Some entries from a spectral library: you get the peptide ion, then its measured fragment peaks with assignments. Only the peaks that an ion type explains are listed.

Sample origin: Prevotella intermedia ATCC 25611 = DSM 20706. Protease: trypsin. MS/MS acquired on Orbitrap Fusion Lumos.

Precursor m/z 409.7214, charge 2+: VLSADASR
72.080	21	Imm-V
86.096	33	Imm-L/I
131.081	2	int. SA-28
158.092	2	y1-17
159.076	2	int. SA
173.128	2	int. LS-28
175.119	8	y1
185.165	61	a2
201.123	2	int. LS
213.160	15	b2
245.124	4	y2-17
262.151	1	y2
274.103	4	int. SAD
282.181	2	b3-18
316.161	1	y3-17
333.188	23	y3
345.141	2	int. SADA
351.182	1	y7-18^2
431.189	2	y4-17
448.215	9	y4
519.252	11	y5
588.272	3	y6-18
589.258	3	y6-17
606.283	100	y6
701.357	3	y7-18
719.367	17	y7
ID confidence: confident

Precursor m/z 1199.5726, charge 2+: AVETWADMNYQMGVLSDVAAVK
129.102	20	y1-18
136.076	13	Imm-Y
143.118	45	a2
147.113	26	y1
159.092	42	Imm-W
171.113	63	b2
246.182	23	y2
258.124	21	int. WA
288.135	48	int. TW
300.155	20	b3
317.219	45	y3
361.116	16	int. DMN
373.149	25	int. WAD
383.192	49	b4-18
388.256	56	y4
401.203	39	b4
406.169	17	int. NYQ
432.153	15	int. ADMN
487.324	54	y5
559.290	18	a5
569.271	43	b5-18
587.283	24	b5
602.348	29	y6
689.383	78	y7
802.466	90	y8
958.555	100	y10
1089.597	68	y11
1217.657	38	y12
1380.713	37	y13
1494.760	62	y14
1625.804	36	y15
1740.814	42	y16
1811.871	36	y17
ID confidence: confident